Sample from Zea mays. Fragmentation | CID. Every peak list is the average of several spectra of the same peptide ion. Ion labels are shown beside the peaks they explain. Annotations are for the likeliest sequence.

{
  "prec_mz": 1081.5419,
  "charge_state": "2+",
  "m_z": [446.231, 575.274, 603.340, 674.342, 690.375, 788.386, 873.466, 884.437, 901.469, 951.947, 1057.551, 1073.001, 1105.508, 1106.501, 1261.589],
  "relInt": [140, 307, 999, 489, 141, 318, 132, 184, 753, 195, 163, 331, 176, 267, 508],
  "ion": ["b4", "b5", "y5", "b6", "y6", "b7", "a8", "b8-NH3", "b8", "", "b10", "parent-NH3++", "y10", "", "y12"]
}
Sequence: IFGQEVNIGVEDNGSPPVYK
Posterior probability: 90%
PTMs: none | Monoisotopic mass: 2161.0691 Da | Share of listed intensity explained: 91% | Cleavages seen: 8 of 19 | Residues whose order the peaks leave open: I1-Q4, G9-V10, E11-G14, P16-K20